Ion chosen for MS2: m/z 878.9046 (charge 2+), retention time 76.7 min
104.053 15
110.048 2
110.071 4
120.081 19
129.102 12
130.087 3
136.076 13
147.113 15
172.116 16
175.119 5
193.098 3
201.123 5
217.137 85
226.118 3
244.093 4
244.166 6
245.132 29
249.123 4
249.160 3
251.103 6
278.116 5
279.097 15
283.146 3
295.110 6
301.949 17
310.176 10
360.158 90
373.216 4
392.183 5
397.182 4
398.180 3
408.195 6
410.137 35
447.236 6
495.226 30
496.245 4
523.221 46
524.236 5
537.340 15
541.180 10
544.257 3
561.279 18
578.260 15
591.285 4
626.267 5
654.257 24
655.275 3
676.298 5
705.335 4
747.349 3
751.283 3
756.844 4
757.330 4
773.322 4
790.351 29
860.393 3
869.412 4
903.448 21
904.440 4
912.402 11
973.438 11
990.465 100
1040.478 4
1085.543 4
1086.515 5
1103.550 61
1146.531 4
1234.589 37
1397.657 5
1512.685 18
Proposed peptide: MIDYMISINDNHYK (very high)
Modified residues: none
Calculated mass: 1755.7960 Da
Explained intensity: 78%
Bond coverage: 11 of 13
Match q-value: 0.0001
Measured neutral mass: 1755.795 Da
Fragment matches:
104.053 → immonium M
110.071 → immonium H
129.102 → y1-H2O
130.087 → y1-NH3
136.076 → immonium Y
147.113 → y1
201.123 → internal IS
217.137 → a2
245.132 → b2
251.103 → internal DY-CO
279.097 → internal DY
295.110 → internal YM
310.176 → y2
360.158 → b3
392.183 → internal IDY
408.195 → internal YMI
410.137 → internal DYM
447.236 → y3
495.226 → a4
523.221 → b4
544.257 → y4-NH3
561.279 → y4
626.267 → a5
654.257 → b5
676.298 → y5
756.844 → y12^2
773.322 → y6-NH3
790.351 → y6
973.438 → y8-NH3
990.465 → y8
1085.543 → y9-H2O
1086.515 → y9-NH3
1103.550 → y9
1234.589 → y10
1397.657 → y11
1512.685 → y12

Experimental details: The biological source of the sample is Arabidopsis thaliana. Sample conditions: strain: Columbia-0; genotype: wild type. The enzyme used for digestion was trypsin. Data were collected with HCD fragmentation on Q Exactive HF.